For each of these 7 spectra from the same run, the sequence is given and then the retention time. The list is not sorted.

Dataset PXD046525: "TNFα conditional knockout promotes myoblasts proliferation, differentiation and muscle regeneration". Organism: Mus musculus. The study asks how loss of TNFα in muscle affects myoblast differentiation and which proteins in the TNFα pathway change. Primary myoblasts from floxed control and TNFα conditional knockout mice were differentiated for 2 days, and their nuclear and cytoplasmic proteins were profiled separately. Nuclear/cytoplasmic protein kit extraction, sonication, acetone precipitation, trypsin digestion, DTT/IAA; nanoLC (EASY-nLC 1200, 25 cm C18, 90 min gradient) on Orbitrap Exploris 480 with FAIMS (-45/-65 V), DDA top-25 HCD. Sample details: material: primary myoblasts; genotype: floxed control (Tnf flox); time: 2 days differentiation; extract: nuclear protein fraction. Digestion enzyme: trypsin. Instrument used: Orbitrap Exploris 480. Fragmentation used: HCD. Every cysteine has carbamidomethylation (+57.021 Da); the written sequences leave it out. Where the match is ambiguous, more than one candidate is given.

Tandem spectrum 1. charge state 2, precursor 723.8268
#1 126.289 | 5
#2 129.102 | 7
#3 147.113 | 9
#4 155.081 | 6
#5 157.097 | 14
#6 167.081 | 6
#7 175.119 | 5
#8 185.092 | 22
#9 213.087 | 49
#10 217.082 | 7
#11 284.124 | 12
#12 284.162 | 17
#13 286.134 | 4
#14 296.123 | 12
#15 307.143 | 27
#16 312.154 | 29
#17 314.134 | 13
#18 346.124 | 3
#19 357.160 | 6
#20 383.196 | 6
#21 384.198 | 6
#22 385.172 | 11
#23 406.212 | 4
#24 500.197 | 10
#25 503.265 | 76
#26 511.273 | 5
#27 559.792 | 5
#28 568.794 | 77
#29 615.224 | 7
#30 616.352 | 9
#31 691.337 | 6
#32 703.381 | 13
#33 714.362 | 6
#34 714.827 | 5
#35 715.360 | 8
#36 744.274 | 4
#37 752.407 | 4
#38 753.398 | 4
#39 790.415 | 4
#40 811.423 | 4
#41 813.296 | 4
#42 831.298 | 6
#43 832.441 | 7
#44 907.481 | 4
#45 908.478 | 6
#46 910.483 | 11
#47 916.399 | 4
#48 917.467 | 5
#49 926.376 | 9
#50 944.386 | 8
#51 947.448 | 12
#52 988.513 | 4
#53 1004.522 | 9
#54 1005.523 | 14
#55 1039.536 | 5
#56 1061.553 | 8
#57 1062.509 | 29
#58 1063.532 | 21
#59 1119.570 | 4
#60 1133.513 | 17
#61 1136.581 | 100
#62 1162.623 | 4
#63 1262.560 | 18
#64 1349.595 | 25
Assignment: PSEADDESLPVCK
Probability: 99%
Peaks accounted for: y4 = 503.265 | y2 = 307.143 | y12 = 1349.595 | b2 = 185.092 | y11 = 1262.560 | y10 = 1133.513 | a2 = 157.097 | y6 = 703.381 | b3 = 314.134 | y8 = 947.448 | b3-H2O = 296.123 | b4 = 385.172 | b5 = 500.197 | y1 = 147.113 | y5 = 616.352 | b9-H2O = 926.376 | b9 = 944.386 | y1-H2O = 129.102 | b6 = 615.224 | int(SE) = 217.082 | b2-H2O = 167.081 | int(PVC) = 357.160 | b8 = 831.298 | p-H2O++ = 714.827 | y3 = 406.212 | b7 = 744.274 | b8-H2O = 813.296
Elution time: 24.4 minutes

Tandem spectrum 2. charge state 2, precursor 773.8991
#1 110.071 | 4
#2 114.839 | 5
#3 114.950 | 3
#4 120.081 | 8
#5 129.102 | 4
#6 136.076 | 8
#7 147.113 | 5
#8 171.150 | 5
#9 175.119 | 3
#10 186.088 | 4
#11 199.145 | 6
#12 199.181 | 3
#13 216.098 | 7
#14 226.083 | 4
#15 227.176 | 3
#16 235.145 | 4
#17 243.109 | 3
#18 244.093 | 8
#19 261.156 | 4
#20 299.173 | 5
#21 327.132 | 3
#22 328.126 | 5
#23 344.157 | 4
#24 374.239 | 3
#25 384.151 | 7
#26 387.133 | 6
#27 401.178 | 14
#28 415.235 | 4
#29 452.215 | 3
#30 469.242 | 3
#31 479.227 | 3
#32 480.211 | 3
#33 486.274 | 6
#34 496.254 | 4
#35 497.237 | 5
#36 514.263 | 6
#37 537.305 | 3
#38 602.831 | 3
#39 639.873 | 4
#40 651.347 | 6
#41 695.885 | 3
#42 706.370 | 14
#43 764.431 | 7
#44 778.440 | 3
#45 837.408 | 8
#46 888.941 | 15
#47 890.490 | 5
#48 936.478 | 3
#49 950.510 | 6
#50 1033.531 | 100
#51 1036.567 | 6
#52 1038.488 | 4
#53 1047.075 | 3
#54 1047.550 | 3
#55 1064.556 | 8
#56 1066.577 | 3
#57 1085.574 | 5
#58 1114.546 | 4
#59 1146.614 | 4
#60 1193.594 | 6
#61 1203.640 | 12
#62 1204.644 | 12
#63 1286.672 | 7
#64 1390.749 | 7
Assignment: TNQGLPVMPTFWR
Probability: 99%
Peaks accounted for: y8 = 1033.531 | b4 = 401.178 | y5 = 706.370 | y10 isotope = 1204.644 | y10 = 1203.640 | y6 = 837.408 | immonium F = 120.081 | b2 = 216.098 | b4-NH3 = 384.151 | b5 = 514.263 | b5-NH3 = 497.237 | int(QGL) = 299.173 | b3 = 344.157 | int(QG) = 186.088 | b5-H2O = 496.254 | y9 = 1146.614 | y1 = 175.119 | y7 = 936.478 | int(NQ) = 243.109 | b3-NH3 = 327.132
Elution time: 81.0 minutes

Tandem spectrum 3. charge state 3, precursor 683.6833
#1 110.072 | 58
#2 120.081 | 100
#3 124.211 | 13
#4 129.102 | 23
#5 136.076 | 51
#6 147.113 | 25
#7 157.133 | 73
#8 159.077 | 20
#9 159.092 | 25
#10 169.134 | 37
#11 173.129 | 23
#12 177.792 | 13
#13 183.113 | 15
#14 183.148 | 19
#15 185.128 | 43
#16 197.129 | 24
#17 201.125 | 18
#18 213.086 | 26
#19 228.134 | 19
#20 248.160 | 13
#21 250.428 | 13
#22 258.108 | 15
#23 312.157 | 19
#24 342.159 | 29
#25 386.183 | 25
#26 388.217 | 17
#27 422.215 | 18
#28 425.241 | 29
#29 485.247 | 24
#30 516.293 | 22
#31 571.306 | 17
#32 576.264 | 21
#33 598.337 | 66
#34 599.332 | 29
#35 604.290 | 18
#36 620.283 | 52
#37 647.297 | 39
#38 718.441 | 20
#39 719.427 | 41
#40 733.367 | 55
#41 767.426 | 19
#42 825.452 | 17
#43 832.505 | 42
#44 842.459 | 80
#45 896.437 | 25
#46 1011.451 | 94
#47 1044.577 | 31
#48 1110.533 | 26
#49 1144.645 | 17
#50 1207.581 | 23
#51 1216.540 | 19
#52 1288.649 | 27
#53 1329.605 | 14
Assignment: THFVLPFPVN(+0.98)YIGECVR
Probability: 99%
Peaks accounted for: immonium F = 120.081 | y8 = 1011.451 | b7 = 842.459 | b5 = 598.337 | immonium H = 110.072 | y6 = 733.367 | y5 = 620.283 | immonium Y = 136.076 | int(PV-CO) = 169.134 | y9 = 1110.533 | b3 = 386.183 | y7 = 896.437 | int(PV) = 197.129 | b4 = 485.247 | y10 = 1207.581 | int(PVN(+0.98)) = 312.157 | y10++ = 604.290
Elution time: 83.6 minutes

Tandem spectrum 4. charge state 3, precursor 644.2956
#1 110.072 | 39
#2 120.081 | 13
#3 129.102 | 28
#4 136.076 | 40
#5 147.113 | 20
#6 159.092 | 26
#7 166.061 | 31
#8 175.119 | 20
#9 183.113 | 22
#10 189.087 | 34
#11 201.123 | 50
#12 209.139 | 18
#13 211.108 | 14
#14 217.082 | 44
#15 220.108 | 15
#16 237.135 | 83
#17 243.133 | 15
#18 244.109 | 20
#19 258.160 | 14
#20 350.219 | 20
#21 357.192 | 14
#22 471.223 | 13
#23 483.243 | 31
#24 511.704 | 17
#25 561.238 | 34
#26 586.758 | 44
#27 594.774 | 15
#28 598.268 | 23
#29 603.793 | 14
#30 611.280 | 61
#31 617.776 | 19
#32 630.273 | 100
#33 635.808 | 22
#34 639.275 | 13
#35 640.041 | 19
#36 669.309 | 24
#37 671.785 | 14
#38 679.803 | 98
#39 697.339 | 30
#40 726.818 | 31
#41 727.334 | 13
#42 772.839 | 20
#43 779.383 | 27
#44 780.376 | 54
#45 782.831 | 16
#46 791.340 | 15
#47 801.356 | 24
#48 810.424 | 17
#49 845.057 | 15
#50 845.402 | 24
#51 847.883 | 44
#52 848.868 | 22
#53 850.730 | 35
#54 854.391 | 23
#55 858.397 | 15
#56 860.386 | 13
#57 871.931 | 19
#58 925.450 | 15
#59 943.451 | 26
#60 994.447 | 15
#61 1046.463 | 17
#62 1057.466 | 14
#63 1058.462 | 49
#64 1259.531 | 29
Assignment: VHLEN(+0.98)MGSHDIVDGNHR
Probability: 90%
Peaks accounted for: b2 = 237.135 | y16+++ = 611.280 | y15++ = 847.883 | immonium H = 110.072 | b10++ = 561.238 | y4 = 483.243 | y13++ = 726.818 | y6 = 697.339 | b15-H2O++ = 801.356 | y12++ = 669.309 | y5 = 598.268 | b3 = 350.219 | y1 = 175.119 | b11++ = 617.776 | a2 = 209.139 | y7 = 810.424 | y14-NH3++ = 782.831 | y8 = 925.450 | y11-H2O++ = 594.774 | y14++ = 791.340
Elution time: 23.9 minutes

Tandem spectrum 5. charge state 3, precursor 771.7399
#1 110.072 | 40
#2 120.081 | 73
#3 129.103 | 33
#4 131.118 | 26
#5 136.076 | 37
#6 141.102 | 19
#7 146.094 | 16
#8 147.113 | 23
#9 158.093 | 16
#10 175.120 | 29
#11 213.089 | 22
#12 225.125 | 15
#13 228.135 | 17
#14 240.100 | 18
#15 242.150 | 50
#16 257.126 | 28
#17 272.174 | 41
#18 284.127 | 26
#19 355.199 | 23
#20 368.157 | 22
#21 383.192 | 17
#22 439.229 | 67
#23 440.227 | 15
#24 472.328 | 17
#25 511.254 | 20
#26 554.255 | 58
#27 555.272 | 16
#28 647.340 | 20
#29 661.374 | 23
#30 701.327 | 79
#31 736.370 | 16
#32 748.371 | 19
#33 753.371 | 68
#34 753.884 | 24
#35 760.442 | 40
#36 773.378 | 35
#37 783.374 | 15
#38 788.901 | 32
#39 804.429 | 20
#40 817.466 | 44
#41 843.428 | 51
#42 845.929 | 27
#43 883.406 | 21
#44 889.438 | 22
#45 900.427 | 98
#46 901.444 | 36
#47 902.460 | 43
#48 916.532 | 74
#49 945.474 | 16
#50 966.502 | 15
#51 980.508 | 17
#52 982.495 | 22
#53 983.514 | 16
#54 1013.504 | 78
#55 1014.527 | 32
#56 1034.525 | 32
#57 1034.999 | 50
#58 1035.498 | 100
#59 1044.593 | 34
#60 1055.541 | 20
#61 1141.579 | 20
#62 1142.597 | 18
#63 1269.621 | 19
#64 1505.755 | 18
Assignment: KFANSLVGVQQQLQAFN(+0.98)TYR
Probability: 99%
Peaks accounted for: y7 = 900.427 | y5 = 701.327 | y8 = 1013.504 | b9 = 916.532 | immonium F = 120.081 | y3 = 439.229 | y4 = 554.255 | b8 = 817.466 | b7 = 760.442 | immonium Y = 136.076 | b10 = 1044.593 | y1 = 175.120 | b6 = 661.374 | y7-NH3 = 883.406 | y9 = 1141.579 | y10 = 1269.621 | y1-NH3 = 158.093
Elution time: 66.7 minutes

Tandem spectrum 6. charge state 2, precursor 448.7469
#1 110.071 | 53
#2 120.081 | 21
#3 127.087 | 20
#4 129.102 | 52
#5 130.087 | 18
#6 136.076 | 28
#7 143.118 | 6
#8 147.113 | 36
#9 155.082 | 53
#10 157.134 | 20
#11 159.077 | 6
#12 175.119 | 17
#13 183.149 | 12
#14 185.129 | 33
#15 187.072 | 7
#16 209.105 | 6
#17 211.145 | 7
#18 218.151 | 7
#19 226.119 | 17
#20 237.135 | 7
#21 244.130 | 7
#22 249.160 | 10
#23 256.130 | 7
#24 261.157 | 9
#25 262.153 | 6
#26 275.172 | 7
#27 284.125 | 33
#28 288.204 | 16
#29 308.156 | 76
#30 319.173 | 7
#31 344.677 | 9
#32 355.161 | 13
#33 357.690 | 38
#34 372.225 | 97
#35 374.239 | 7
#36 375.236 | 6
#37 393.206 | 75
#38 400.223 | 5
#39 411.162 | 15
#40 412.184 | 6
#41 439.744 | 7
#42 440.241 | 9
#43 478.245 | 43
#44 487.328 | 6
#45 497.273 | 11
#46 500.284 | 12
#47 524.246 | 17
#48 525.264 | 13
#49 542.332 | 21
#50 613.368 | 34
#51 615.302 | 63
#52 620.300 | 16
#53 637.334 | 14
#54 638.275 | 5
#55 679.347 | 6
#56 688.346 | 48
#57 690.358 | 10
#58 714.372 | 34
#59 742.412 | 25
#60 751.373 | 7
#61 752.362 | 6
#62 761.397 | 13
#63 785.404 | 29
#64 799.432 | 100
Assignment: PGEAGLPGAK
Probability: 99%
Peaks accounted for: y9 = 799.432 | y4 = 372.225 | b2 = 155.082 | y1-H2O = 129.102 | y1 = 147.113 | y7 = 613.368 | b3 = 284.125 | y8 = 742.412 | y6 = 542.332 | a2 = 127.087 | y1-NH3 = 130.087 | int(PGA) = 226.119 | b4 = 355.161 | b6 = 525.264 | a6 = 497.273 | p-H2O++ = 439.744 | y2 = 218.151 | a3 = 256.130 | y3 = 275.172 | b5 = 412.184 | b8 = 679.347 | y9++ = 400.223
Elution time: 14.0 minutes

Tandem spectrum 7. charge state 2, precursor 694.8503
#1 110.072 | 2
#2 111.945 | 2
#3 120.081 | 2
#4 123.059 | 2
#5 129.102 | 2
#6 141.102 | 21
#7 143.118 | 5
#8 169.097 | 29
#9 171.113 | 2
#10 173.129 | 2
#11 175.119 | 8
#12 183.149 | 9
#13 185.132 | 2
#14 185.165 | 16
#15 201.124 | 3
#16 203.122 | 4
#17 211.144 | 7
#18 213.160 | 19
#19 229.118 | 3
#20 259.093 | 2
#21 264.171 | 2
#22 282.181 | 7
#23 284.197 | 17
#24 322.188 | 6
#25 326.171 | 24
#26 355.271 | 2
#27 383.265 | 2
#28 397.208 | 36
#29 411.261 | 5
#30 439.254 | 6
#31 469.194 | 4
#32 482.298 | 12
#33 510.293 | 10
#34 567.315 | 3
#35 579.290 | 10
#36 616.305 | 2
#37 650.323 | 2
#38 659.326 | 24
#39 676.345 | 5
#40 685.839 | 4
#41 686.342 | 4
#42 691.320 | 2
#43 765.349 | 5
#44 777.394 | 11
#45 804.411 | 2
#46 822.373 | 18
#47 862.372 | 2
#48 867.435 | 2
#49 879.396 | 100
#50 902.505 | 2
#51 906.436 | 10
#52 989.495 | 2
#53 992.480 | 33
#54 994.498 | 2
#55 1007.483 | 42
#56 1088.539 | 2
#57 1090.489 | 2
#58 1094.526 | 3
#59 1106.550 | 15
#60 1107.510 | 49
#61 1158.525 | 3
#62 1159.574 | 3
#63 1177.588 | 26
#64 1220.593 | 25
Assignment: APLDIGGADQEFR
Probability: 90%
Peaks accounted for: y8 = 879.396 | y10 = 1107.510 | b4 = 397.208 | y9 = 992.480 | b2 = 169.097 | y11 = 1220.593 | y12++ = 659.326 | int(PLD) = 326.171 | a2 = 141.102 | y7 = 822.373 | a5 = 482.298 | y4 = 579.290 | b5 = 510.293 | int(PL-CO) = 183.149 | y1 = 175.119 | b3 = 282.181 | int(PL) = 211.144 | y2 = 322.188 | int(PLDI) = 439.254 | y6 = 765.349 | int(IG-CO) = 143.118 | p-H2O++ isotope = 686.342 | p-H2O++ = 685.839 | int(LD-CO) = 201.124 | int(LD) = 229.118 | b6 = 567.315 | int(IG) = 171.113 | y12-H2O++ = 650.323 | y8-NH3 = 862.372 | immonium F = 120.081 | y10-NH3 = 1090.489 | b3-H2O = 264.171
Elution time: 48.9 minutes